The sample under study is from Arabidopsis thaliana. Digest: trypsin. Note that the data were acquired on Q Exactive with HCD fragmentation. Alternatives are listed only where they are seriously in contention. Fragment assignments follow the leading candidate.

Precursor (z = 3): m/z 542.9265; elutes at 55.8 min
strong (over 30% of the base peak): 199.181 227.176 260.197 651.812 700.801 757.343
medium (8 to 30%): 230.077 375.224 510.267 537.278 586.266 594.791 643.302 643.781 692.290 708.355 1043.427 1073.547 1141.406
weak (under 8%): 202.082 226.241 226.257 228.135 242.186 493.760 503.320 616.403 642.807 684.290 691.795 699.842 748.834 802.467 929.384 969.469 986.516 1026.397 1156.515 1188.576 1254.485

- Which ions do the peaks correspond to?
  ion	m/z
a2	199.181
int(ND-CO)	202.082
b2	227.176
int(LN)	228.135
int(ND)	230.077
y2-H2O	242.186
y2	260.197
y3	375.224
y9-H3PO4++	493.760
y4	503.320
precursor-H3PO4+++	510.267
y10-H3PO4++	537.278
y10++	586.266
y11-H3PO4++	594.791
y5	616.403
y11++	643.781
y12-H3PO4++	651.812
b12++	684.290
y12-H2O++	691.795
y12-NH3++	692.290
y12++	700.801
y13-H3PO4++	708.355
y13-NH3++	748.834
y13++	757.343
y7	802.467
y8	969.469
y9-H3PO4	986.516
y10-H3PO4	1073.547
y11-H3PO4	1188.576

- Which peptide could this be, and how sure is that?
  ILNDSDS[+79.9663]GELKDIK
Confidence in the match: 0.98

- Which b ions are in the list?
  b2 and b12.

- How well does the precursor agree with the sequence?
  The computed m/z is 542.9256; the error is therefore +1.7 ppm.

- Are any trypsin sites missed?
  1 altogether: after K11.

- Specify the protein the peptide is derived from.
  Uncharacterized protein (C24_LOCUS15019, A0A5S9XIU0), residues 907 to 920; the same sequence is also encoded elsewhere (other genes: 4).